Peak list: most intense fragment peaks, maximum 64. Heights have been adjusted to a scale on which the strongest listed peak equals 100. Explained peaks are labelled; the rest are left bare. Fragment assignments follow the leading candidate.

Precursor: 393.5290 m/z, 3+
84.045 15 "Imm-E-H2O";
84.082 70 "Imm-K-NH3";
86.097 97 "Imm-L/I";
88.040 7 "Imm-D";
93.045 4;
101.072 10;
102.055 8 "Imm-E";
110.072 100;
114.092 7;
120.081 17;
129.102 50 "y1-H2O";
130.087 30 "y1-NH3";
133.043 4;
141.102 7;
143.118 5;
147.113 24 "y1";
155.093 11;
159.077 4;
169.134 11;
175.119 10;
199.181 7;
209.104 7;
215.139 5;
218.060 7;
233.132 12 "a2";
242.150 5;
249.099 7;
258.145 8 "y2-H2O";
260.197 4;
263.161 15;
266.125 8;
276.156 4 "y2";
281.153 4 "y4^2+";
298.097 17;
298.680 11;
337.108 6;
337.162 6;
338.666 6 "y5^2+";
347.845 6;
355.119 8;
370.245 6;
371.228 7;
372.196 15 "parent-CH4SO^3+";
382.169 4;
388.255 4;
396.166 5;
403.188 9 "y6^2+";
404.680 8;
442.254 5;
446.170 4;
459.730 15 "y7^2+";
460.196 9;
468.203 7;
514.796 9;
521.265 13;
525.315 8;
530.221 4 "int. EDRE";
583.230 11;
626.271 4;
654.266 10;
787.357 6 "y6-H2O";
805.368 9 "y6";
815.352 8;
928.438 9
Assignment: M[+15.9949]LIEDREEK
Chance of being right: 0.98
Mods: oxidation on M1
Backbone bonds with an ion: 6 of 8
Protein: Inter-alpha-trypsin inhibitor heavy chain H3 (ITIH3, A0A671VC43)
Organism: Sparus aurata
Observed mass: 1177.565 Da
Stretches of unproven order: M1-L2, R6-E7
Probable second peptide in the scan: HC[+57.0215]GLDAHQLK/3 at m/z 393.53, with 260.197 -> y2; 298.097 -> b2; 355.119 -> b3; 388.255 -> y3; 468.203 -> b4; 525.315 -> y4; 583.230 -> b5; 654.266 -> b6

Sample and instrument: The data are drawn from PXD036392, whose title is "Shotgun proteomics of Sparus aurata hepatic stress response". Taxonomy: Sparus aurata. The sample: material: liver; trial: net handling; time: 45 days. The digestion used trypsin. Acquisition was done on Q Exactive.